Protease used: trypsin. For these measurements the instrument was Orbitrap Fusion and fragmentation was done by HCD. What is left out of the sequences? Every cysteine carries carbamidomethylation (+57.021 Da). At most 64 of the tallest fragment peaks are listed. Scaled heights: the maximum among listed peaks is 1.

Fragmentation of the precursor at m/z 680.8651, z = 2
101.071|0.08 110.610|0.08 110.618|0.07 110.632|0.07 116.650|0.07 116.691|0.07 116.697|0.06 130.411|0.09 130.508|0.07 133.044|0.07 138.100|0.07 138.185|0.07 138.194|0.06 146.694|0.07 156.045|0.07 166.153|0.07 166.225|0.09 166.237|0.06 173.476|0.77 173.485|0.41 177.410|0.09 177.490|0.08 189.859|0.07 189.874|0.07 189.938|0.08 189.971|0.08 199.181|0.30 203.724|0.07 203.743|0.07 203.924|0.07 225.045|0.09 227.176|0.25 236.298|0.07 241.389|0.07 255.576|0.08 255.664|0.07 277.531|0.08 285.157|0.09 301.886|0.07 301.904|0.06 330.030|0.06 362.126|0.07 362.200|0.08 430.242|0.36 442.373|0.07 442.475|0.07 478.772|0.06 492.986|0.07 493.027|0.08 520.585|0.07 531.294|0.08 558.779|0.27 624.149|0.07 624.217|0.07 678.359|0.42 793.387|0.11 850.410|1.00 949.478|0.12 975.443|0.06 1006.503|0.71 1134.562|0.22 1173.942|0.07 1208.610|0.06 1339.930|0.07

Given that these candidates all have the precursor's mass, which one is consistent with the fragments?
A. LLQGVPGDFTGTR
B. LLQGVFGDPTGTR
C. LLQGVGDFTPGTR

C
A count of matched b and y ions gives 5 for A, 6 for B and 9 for C.

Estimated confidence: 0.99
Peak labels: y4 at 430.242, y5 at 531.294, y6 at 678.359, y7 at 793.387, y8 at 850.410, y9 at 949.478, y10 at 1006.503, y11 at 1134.562, b2 at 227.176, y11-H2O^2+ at 558.779, a2 at 199.181, int(QGV) at 285.157, immonium Q at 101.071